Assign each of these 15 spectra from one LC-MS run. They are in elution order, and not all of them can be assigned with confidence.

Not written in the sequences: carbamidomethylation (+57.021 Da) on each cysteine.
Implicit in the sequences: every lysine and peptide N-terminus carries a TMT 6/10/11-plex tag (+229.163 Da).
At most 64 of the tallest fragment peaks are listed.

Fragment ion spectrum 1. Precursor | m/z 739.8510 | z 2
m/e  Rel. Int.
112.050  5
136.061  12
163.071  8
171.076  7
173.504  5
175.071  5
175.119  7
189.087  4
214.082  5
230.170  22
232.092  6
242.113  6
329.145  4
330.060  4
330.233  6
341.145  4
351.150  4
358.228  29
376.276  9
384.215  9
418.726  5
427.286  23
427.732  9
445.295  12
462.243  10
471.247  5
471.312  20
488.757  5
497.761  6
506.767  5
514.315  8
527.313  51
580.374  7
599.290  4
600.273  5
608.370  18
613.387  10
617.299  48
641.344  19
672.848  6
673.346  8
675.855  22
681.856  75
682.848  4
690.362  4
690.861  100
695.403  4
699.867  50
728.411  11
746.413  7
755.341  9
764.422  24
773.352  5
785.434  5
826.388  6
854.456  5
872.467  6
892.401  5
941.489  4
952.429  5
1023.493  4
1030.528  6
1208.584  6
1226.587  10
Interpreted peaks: 175.119 -> y1; 230.170 -> intact tag; 330.233 -> a1; 358.228 -> b1; 471.312 -> b2; 580.374 -> a3; 599.290 -> y6-H2O; 600.273 -> y6-NH3; 608.370 -> b3; 617.299 -> y6; 690.861 -> parent-H3PO4^2+; 695.403 -> b4; 764.422 -> b5-H3PO4; 773.352 -> y8-H3PO4; 1023.493 -> y10-H3PO4
Best match: QLHSS[+79.9663]PGNSSR (0.99)
Mods: phosphorylation on S5
Precursor error: -0.2 ppm
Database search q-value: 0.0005

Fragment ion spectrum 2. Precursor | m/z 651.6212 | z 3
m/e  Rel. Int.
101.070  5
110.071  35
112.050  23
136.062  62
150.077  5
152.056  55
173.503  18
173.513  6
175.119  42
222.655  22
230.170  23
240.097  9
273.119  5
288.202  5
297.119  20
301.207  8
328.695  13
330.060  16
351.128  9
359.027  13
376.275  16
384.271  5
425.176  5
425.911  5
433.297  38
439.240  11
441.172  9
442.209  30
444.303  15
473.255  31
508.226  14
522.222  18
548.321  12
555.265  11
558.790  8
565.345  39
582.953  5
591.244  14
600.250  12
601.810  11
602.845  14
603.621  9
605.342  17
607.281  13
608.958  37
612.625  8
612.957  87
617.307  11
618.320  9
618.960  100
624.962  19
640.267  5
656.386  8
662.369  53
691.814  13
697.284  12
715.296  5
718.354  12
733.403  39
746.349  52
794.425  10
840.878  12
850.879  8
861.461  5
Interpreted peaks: 110.071 -> H immonium; 175.119 -> y1; 222.655 -> y3^2+; 230.170 -> intact tag; 301.207 -> b1; 328.695 -> y5^2+; 442.209 -> b7^2+; 444.303 -> y3; 473.255 -> b3; 522.222 -> b8^2+; 555.265 -> y9-H3PO4^2+; 600.250 -> b10-H3PO4^2+; 617.307 -> b5; 618.960 -> parent-H3PO4^3+; 656.386 -> y5; 691.814 -> y12-H3PO4^2+; 718.354 -> a6; 746.349 -> b6; 840.878 -> b14-H3PO4^2+
Best match: AGDGSEHCSS[+79.9663]PDLRR (0.90) / AGDGSEHCS[+79.9663]SPDLRR (0.05)
These differ only in where the modification sits.
Mods: phosphorylation on S10
Precursor error: +0.4 ppm

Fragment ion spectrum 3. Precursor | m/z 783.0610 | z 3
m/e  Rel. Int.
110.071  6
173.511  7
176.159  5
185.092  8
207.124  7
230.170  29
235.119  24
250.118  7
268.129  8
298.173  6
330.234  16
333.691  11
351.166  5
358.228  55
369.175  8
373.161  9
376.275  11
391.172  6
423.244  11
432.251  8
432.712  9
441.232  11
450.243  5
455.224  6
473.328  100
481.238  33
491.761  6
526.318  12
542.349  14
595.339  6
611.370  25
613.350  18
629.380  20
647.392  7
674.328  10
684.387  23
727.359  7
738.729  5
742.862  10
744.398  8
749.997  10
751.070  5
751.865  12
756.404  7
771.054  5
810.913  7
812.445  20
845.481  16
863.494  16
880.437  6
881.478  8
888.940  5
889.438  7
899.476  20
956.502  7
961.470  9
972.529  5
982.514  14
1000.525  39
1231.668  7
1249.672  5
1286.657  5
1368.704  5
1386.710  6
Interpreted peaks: 110.071 -> H immonium; 185.092 -> internal-PS; 207.124 -> internal-PH-CO; 230.170 -> intact tag; 235.119 -> internal-PH; 330.234 -> a1; 358.228 -> b1; 376.275 -> y1; 432.251 -> y6-H3PO4^2+; 432.712 -> y5^2+; 455.224 -> internal-PASAQ; 473.328 -> y2; 481.238 -> y6^2+; 526.318 -> b3; 542.349 -> y3-H3PO4; 595.339 -> b4-H2O; 613.350 -> b4; 629.380 -> y4-H3PO4; 674.328 -> y10^2+; 684.387 -> b5; 727.359 -> y4; 810.913 -> b14^2+; 812.445 -> b6; 863.494 -> y6-H3PO4; 888.940 -> b16-H3PO4^2+; 889.438 -> b16-H3PO4^2+ isotope; 899.476 -> b7; 961.470 -> y6; 972.529 -> a8; 982.514 -> b8-H2O; 1000.525 -> b8; 1249.672 -> y10-H3PO4; 1368.704 -> b12-H2O; 1386.710 -> b12
Best match: QPASAQSTPSTTPHSS[+79.9663]PK (0.98)
Mods: phosphorylation on S16
Precursor error: -0.5 ppm

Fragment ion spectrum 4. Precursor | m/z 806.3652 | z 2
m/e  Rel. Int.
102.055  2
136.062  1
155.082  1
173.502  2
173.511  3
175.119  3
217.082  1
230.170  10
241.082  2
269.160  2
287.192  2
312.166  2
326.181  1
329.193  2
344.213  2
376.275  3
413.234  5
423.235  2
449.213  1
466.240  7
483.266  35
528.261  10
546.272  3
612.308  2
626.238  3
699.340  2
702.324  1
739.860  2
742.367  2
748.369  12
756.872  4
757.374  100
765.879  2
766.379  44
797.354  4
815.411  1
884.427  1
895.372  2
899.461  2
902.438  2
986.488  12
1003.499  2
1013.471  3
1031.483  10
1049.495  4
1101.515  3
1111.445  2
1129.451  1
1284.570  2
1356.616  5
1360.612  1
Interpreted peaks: 102.055 -> E immonium; 155.082 -> internal-PG; 175.119 -> y1; 217.082 -> internal-SE; 230.170 -> intact tag; 287.192 -> b1; 312.166 -> y3-NH3; 329.193 -> y3; 344.213 -> b2; 413.234 -> b3-H3PO4; 466.240 -> y5-NH3; 483.266 -> y5; 528.261 -> b4-H3PO4; 612.308 -> y6; 626.238 -> b4; 699.340 -> y7; 702.324 -> b6-H3PO4; 757.374 -> parent-H3PO4^2+; 797.354 -> parent-H2O^2+; 815.411 -> b7-H3PO4; 895.372 -> b7-H2O; 899.461 -> y9; 902.438 -> b8-H3PO4; 986.488 -> y10; 1031.483 -> b9-H3PO4; 1101.515 -> y11; 1111.445 -> b9-H2O; 1129.451 -> b9
Best match: GGS[+79.9663]DSSLSEPGPGR (0.99)
Mods: phosphorylation on S3
Precursor error: +1.1 ppm
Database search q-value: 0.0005

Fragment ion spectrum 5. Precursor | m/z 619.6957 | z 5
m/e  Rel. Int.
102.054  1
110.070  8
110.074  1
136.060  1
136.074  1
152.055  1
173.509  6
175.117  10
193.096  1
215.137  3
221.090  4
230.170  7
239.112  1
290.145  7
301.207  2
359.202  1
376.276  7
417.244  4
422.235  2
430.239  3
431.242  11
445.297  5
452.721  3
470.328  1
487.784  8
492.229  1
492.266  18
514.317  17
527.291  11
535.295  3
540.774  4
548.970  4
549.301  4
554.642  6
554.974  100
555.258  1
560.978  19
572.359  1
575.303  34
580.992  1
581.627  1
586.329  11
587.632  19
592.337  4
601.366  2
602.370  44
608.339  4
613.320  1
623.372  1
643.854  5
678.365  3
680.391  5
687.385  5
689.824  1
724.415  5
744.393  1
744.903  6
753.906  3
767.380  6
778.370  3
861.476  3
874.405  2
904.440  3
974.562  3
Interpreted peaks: 110.070 -> H immonium; 175.117 -> y1; 230.170 -> intact tag; 301.207 -> b1; 422.235 -> b6-H2O^2+; 430.239 -> y4; 431.242 -> b6^2+; 452.721 -> y10-H3PO4^2+; 487.784 -> b7^2+; 527.291 -> y5; 608.339 -> b10^2+; 623.372 -> b4; 643.854 -> b11^2+; 678.365 -> b12-H2O^2+; 689.824 -> y16-H3PO4^2+; 724.415 -> b5; 767.380 -> y9-H3PO4; 861.476 -> b6; 904.440 -> y10-H3PO4; 974.562 -> b7
Best match: APPQTHLPSGASSGTGSASATHGGGS[+79.9663]PPGTR (0.90)
Mods: phosphorylation on S26
Precursor error: -1.5 ppm

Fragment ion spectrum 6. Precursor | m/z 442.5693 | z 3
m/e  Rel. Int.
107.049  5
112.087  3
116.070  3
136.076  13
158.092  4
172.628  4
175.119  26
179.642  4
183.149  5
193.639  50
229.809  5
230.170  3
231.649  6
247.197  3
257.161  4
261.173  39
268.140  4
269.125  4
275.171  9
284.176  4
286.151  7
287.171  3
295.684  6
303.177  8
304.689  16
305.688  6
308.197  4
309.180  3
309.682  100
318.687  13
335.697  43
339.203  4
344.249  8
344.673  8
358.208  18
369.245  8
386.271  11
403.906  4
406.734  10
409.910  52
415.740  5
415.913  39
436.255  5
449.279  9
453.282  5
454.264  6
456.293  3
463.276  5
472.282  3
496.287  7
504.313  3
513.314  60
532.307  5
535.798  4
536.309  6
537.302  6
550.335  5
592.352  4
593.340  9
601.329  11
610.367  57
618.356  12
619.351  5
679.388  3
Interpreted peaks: 112.087 -> R-NH3 immonium; 136.076 -> Y immonium; 158.092 -> y1-NH3; 175.119 -> y1; 193.639 -> b1^2+; 230.170 -> intact tag; 257.161 -> y4^2+; 275.171 -> b2^2+; 286.151 -> y2-NH3; 303.177 -> y2; 305.688 -> y5^2+; 308.197 -> internal-PPI; 309.682 -> b3-H3PO4^2+; 339.203 -> internal-PIQ; 358.208 -> b4-H3PO4^2+; 386.271 -> b1; 406.734 -> b5-H3PO4^2+; 409.910 -> parent-H3PO4^3+; 436.255 -> internal-PPIQ; 463.276 -> b6-H3PO4^2+; 496.287 -> y4-NH3; 513.314 -> y4; 532.307 -> b2-NH3; 593.340 -> y5-NH3; 610.367 -> y5; 618.356 -> b3-H3PO4; 679.388 -> y6-H3PO4
Best match: RYS[+79.9663]PPIQR (0.99)
Mods: phosphorylation on S3
Precursor error: +0.4 ppm

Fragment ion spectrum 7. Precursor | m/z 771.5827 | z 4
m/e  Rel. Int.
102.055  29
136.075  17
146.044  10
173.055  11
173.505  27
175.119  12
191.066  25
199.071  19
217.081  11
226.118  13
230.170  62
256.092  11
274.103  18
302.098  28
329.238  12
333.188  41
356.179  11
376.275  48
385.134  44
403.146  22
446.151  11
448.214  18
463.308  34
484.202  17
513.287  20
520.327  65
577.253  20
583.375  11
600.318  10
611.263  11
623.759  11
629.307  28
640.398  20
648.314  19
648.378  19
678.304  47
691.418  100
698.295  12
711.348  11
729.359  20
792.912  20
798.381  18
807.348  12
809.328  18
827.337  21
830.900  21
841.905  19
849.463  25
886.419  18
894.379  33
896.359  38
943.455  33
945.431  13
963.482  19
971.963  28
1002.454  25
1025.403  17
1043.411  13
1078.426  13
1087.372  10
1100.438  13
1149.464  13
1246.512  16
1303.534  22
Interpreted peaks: 102.055 -> E immonium; 175.119 -> y1; 199.071 -> internal-SE-H2O; 217.081 -> internal-SE; 226.118 -> internal-PQ; 230.170 -> intact tag; 256.092 -> internal-SEG-H2O; 274.103 -> internal-SEG; 329.238 -> b1; 333.188 -> y3; 403.146 -> internal-ESEG; 448.214 -> y4; 513.287 -> b3-H3PO4; 577.253 -> y5; 583.375 -> internal-PQK; 600.318 -> b4-H3PO4; 611.263 -> b3; 623.759 -> y12-H3PO4^2+; 640.398 -> internal-GPQK; 678.304 -> y6; 698.295 -> b4; 729.359 -> b5-H3PO4; 792.912 -> b11-H3PO4^2+; 807.348 -> y7; 809.328 -> b5-H2O; 827.337 -> b5; 830.900 -> y14-H3PO4^2+; 841.905 -> b11^2+; 894.379 -> y8; 896.359 -> b6-H2O; 943.455 -> y16-H3PO4^2+; 945.431 -> b7-H3PO4; 971.963 -> y17-H3PO4^2+; 1002.454 -> b8-H3PO4; 1025.403 -> b7-H2O; 1043.411 -> b7; 1078.426 -> y10-H3PO4; 1100.438 -> b8; 1149.464 -> y11-H3PO4; 1246.512 -> y12-H3PO4; 1303.534 -> y13-H3PO4
Best match: VS[+79.9663]DSESEGPQKGPAS[+79.9663]DSETEDASR (0.95)
Mods: phosphorylation on S2 and phosphorylation on S15
Precursor error: -1.4 ppm
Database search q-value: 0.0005

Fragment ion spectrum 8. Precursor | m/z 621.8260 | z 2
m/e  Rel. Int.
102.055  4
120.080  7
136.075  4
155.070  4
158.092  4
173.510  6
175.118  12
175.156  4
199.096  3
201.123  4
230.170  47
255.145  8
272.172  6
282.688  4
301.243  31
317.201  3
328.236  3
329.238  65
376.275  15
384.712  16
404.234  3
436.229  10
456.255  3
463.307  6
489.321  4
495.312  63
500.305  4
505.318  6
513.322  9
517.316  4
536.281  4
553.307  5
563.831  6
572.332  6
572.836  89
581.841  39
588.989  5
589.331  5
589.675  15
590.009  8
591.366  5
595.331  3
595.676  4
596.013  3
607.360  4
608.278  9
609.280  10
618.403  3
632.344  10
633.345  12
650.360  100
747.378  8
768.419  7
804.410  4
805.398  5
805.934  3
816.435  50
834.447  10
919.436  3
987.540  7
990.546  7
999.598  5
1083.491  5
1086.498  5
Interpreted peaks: 158.092 -> y1-NH3; 175.118 -> y1; 230.170 -> intact tag; 255.145 -> y2-NH3; 272.172 -> y2; 301.243 -> a1; 329.238 -> b1; 456.255 -> y4; 495.312 -> b3-H3PO4; 536.281 -> y5-NH3; 553.307 -> y5; 572.836 -> parent-H3PO4^2+; 632.344 -> y6-H2O; 650.360 -> y6; 816.435 -> y8-H3PO4
Best match: VPS[+79.9663]PPPSPR (0.99)
Mods: phosphorylation on S3
Precursor error: +0.2 ppm
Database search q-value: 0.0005

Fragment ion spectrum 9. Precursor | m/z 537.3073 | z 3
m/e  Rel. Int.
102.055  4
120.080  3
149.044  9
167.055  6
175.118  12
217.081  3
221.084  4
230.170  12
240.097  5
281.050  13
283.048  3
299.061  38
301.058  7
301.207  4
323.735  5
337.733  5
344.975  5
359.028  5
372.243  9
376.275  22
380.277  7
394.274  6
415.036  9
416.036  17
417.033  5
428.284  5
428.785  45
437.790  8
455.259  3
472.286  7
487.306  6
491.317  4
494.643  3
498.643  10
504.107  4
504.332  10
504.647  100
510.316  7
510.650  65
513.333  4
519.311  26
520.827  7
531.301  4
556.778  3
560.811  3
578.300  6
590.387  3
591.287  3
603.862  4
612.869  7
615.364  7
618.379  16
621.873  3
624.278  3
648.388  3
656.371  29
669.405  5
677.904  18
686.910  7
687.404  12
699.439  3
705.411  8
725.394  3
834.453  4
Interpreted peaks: 175.118 -> y1; 230.170 -> intact tag; 337.733 -> b2^2+; 394.274 -> b3^2+; 428.785 -> b4-H3PO4^2+; 455.259 -> y4-NH3; 472.286 -> y4; 504.647 -> parent-H3PO4^3+; 520.827 -> b6-H3PO4^2+; 531.301 -> parent-H2O^3+; 560.811 -> b6-H2O^2+; 612.869 -> b8-H3PO4^2+; 656.371 -> y6; 669.405 -> b9-H3PO4^2+; 725.394 -> y7-H3PO4
Best match: SKLS[+79.9663]PSPSLR (0.99)
Mods: phosphorylation on S4
Precursor error: -0.3 ppm
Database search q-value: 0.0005

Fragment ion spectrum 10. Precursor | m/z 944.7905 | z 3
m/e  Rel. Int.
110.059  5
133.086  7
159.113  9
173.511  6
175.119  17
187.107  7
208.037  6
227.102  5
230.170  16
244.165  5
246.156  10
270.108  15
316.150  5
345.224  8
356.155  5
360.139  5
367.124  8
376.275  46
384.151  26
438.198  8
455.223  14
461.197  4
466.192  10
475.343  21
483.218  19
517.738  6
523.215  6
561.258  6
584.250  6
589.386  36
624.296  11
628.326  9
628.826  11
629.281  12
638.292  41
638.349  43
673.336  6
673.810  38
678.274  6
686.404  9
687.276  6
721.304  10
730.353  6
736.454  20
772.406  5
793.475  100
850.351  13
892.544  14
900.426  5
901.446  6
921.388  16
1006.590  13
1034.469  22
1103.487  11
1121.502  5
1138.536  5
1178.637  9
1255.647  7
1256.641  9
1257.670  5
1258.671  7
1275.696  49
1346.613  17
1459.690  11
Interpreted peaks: 175.119 -> y1; 230.170 -> intact tag; 628.326 -> y12^2+; 628.826 -> y12^2+ isotope; 673.810 -> b11-H2O^2+; 901.446 -> y8; 1103.487 -> b9-NH3; 1255.647 -> y12; 1256.641 -> y12 isotope; 1346.613 -> b11-H2O
Best match: RPS[+79.9663]GTGTGPEDGRPSLGSPYGQPPR (0.35) / RPSGT[+79.9663]GTGPEDGRPSLGSPYGQPPR (0.15) / RPSGTGT[+79.9663]GPEDGRPSLGSPYGQPPR (0.10)
These differ only in where the modification sits.

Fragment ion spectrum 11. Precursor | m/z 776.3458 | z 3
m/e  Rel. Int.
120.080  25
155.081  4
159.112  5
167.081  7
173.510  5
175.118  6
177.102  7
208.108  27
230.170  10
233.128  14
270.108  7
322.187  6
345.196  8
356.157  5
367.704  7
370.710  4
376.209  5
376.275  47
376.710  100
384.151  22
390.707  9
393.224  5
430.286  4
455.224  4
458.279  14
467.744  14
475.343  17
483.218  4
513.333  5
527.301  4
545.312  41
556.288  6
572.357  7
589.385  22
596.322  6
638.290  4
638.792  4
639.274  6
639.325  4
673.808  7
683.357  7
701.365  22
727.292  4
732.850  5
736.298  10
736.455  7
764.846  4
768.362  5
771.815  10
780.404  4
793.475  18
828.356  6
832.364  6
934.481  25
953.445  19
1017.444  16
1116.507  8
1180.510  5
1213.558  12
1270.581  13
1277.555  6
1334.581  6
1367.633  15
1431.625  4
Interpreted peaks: 120.080 -> F immonium; 175.118 -> y1; 230.170 -> intact tag; 322.187 -> y2; 345.196 -> b1; 393.224 -> y3; 430.286 -> a2; 458.279 -> b2; 527.301 -> b3-H2O; 545.312 -> b3; 556.288 -> y4; 639.325 -> y5-CH4SO; 701.365 -> b5-H3PO4; 732.850 -> y13-CH4SO^2+; 764.846 -> y13^2+; 768.362 -> y6-CH4SO; 832.364 -> y6; 953.445 -> y8-CH4SO; 1017.444 -> y8; 1116.507 -> y9-CH4SO; 1180.510 -> y9; 1213.558 -> y10-CH4SO; 1270.581 -> y11-CH4SO; 1277.555 -> y10; 1334.581 -> y11; 1367.633 -> y12-CH4SO; 1431.625 -> y12
Best match: DLSSS[+79.9663]PPGPYGQEM[+15.9949]YAFR (0.80) / DLSS[+79.9663]SPPGPYGQEM[+15.9949]YAFR (0.20)
These differ only in where the modification sits.

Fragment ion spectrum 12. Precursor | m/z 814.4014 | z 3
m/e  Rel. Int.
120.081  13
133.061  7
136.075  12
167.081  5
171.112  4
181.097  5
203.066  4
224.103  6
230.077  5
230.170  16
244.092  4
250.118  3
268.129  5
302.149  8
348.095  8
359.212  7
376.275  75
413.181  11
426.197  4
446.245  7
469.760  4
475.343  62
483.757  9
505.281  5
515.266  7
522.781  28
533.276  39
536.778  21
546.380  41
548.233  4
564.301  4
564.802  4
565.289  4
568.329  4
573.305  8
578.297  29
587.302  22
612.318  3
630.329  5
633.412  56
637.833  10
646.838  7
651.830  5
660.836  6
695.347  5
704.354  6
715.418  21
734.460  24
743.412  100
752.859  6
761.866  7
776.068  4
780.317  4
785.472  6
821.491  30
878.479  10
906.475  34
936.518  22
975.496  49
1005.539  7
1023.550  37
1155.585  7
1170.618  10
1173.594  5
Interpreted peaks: 120.081 -> F immonium; 136.075 -> Y immonium; 171.112 -> internal-AV; 203.066 -> internal-SD; 230.170 -> intact tag; 359.212 -> b1; 376.275 -> y1; 446.245 -> b2; 475.343 -> y2; 505.281 -> a3; 515.266 -> b3-H2O; 533.276 -> b3; 546.380 -> y3; 548.233 -> internal-PTFSD; 612.318 -> b4-H2O; 630.329 -> b4; 633.412 -> y4; 715.418 -> a5; 734.460 -> y5; 743.412 -> b5; 821.491 -> y6; 878.479 -> a6; 906.475 -> b6; 936.518 -> y7; 975.496 -> b7-H3PO4; 1005.539 -> y8-H2O; 1023.550 -> y8; 1170.618 -> y9; 1173.594 -> b9-H3PO4
Best match: ESSPLYS[+79.9663]PTFSDSTSAVK (0.99)
Mods: phosphorylation on S7
Precursor error: +0.3 ppm
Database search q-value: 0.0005

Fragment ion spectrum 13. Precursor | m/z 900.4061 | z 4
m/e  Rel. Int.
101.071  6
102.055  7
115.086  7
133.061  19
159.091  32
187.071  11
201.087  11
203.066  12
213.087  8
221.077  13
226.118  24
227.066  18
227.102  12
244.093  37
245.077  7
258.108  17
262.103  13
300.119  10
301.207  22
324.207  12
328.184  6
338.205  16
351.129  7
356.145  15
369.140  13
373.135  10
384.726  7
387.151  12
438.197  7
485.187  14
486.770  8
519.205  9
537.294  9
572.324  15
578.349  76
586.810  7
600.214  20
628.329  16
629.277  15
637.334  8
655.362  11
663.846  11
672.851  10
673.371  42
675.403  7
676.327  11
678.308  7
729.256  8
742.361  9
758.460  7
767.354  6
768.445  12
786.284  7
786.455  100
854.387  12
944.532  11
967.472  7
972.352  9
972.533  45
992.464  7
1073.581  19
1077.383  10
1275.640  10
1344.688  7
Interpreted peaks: 101.071 -> Q immonium; 102.055 -> E immonium; 203.066 -> y2-H2O; 221.077 -> y2; 301.207 -> b1; 578.349 -> b4-H3PO4; 675.403 -> b5-H3PO4; 676.327 -> b4; 1077.383 -> y10; 1344.688 -> b12-H3PO4
Best match: APPT[+79.9663]PPPSTDTAPQPDSSLEILPEEEDEGADS (0.60)

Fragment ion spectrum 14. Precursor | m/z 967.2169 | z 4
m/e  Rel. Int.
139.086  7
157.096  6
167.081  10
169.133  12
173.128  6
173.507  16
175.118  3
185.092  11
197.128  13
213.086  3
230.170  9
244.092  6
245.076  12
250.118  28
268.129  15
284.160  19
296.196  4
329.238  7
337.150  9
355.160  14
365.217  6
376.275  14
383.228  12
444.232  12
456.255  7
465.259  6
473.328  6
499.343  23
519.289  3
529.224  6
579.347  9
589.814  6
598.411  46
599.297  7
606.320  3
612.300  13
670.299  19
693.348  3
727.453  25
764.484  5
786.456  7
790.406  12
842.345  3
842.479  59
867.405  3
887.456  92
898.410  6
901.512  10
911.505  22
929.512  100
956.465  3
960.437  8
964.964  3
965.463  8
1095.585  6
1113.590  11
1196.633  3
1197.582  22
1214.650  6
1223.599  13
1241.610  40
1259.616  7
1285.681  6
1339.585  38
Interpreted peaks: 157.096 -> internal-SP-CO; 167.081 -> internal-SP-H2O; 169.133 -> internal-PV-CO; 175.118 -> y1; 185.092 -> internal-SP; 197.128 -> internal-PV; 230.170 -> intact tag; 244.092 -> internal-AGD; 245.076 -> internal-ED; 284.160 -> internal-SPV; 296.196 -> internal-PVV; 329.238 -> b1; 383.228 -> internal-SPVV; 444.232 -> y9^2+; 499.343 -> b3; 519.289 -> y5; 529.224 -> internal-PSTAGD; 598.411 -> b4; 606.320 -> y6; 670.299 -> y13^2+; 693.348 -> y7; 727.453 -> b5; 790.406 -> y8; 842.479 -> b6; 887.456 -> y9; 901.512 -> a7; 911.505 -> b7-H2O; 929.512 -> b7; 1095.585 -> b9-H2O; 1113.590 -> b9; 1196.633 -> b10-H2O; 1214.650 -> b10; 1241.610 -> y13-H3PO4; 1285.681 -> b11; 1339.585 -> y13
Best match: VGLVEDSPSTAGDGDDSPVVSLTVPSTS[+79.9663]PPSSSGLSR (0.80) / VGLVEDSPSTAGDGDDSPVVSLTVPS[+79.9663]TSPPSSSGLSR (0.05)
These differ only in where the modification sits.

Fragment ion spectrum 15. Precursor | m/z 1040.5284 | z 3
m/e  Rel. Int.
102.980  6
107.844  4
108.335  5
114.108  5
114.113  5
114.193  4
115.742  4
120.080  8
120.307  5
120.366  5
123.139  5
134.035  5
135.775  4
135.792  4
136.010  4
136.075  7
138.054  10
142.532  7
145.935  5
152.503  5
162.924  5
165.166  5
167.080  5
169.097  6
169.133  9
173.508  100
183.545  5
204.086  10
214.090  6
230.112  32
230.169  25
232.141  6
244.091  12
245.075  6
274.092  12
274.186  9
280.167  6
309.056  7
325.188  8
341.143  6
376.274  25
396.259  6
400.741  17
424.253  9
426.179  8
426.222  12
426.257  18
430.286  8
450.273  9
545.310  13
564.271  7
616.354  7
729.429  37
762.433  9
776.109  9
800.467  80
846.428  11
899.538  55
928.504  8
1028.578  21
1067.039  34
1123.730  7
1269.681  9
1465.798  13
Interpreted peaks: 230.169 -> intact tag; 274.186 -> y2; 325.188 -> internal-PLN; 424.253 -> internal-VPLN; 430.286 -> b2; 545.310 -> b3; 616.354 -> b4; 729.429 -> b5; 800.467 -> b6; 846.428 -> y8-H3PO4; 899.538 -> b7; 1028.578 -> b8; 1269.681 -> y12-H3PO4; 1465.798 -> y14-H3PO4
Best match: LSDALAVEDDQVAPVPLNVVETSSS[+79.9663]VR (0.30) / LSDALAVEDDQVAPVPLNVVETS[+79.9663]SSVR (0.25) / LSDALAVEDDQVAPVPLNVVET[+79.9663]SSSVR (0.20) / LSDALAVEDDQVAPVPLNVVETSS[+79.9663]SVR (0.15)
These differ only in where the modification sits.

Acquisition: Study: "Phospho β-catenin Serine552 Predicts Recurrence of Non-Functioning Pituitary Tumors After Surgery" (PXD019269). Taxon: Homo sapiens. Experimental condition: material: pituitary tumour tissue; clinical group: non-functioning pituitary tumour; extract: TiO2 phosphopeptide enrichment; tmt channels: non-invasive/non-recurrent (126), invasive (127, 129), recurrent (130); fraction: bRPLC fraction 12. Digestion enzyme: trypsin. Mass spectrometer LTQ Orbitrap, fragmentation HCD.